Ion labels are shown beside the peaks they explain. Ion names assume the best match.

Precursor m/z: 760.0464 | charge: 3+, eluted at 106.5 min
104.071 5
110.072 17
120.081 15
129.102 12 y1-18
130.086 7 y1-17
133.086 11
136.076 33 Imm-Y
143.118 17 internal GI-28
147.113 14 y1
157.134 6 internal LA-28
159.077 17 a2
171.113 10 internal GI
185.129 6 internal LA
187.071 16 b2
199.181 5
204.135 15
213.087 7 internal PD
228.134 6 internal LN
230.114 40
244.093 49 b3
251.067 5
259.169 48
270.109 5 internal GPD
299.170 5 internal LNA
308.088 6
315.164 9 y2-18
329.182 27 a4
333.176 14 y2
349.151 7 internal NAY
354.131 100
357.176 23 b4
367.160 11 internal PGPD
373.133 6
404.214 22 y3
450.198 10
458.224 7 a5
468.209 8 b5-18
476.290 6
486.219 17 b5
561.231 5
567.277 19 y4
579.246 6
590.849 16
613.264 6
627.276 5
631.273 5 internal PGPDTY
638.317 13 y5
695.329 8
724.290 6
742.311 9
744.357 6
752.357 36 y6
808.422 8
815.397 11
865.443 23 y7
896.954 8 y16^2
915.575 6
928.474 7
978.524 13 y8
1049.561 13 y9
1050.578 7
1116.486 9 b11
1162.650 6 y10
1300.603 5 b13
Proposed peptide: DAGIEPGPDTYLALLNAYAE(+57.02)K, moderate

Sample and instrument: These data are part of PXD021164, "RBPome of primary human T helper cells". The sample under study is from Homo sapiens. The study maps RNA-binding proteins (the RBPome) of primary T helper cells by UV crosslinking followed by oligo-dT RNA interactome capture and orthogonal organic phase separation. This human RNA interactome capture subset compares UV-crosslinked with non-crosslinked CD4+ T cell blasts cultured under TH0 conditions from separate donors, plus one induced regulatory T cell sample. Sample conditions: material: CD4+ T helper cells (TH0 culture); treatment: UV crosslinking; extract: oligo-dT RNA interactome capture eluate, RNase treated. Proteolysis: trypsin. The instrument in this experiment was Q Exactive HF; ions were fragmented by HCD.